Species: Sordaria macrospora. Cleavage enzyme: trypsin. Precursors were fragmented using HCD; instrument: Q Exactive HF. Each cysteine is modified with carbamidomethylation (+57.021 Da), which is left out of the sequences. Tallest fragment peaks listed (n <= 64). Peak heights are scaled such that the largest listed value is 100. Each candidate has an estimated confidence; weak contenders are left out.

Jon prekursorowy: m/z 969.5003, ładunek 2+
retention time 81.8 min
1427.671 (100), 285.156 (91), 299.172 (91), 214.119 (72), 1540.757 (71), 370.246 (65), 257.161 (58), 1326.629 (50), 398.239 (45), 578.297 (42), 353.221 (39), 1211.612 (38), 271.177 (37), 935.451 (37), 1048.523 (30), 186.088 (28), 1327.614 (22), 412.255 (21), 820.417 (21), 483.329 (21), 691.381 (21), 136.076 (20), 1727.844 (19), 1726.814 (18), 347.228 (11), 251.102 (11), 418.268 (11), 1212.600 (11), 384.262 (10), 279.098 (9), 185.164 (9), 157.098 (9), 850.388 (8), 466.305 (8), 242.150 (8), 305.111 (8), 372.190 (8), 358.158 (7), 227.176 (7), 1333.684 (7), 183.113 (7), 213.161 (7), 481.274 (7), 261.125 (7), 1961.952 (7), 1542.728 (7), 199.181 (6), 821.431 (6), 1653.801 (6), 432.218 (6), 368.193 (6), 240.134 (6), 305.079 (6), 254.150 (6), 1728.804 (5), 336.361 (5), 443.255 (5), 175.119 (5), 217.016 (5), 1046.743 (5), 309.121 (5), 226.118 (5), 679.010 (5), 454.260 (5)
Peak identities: y3 347.228, y4 418.268, y5 578.297, y6 691.381, y7 820.417, y8 935.451, y9 1048.523, y10 1211.612, y11 1326.629, y12 1427.671, y13 1540.757, b2 157.098, b3 214.119, b4 285.156, b5 398.239, a4 257.161, a5 370.246, int. GGA 186.088, int. IL-CO 199.181, int. IL 227.176, int. GAI 242.150, int. DY-CO 251.102, int. DY 279.098, int. GGAI 299.172, immonium Y 136.076
First choice: VGGAILTDYLDELCASLK
Conf.: 99%
Other possibilities: none
Error: +2.3 ppm
Intensity explained: 71%
Protein match: N-acetyltransferase domain-containing protein (SMACR_01258, A0A8S8ZUM6)
Precursor neutral mass: 1936.986 Da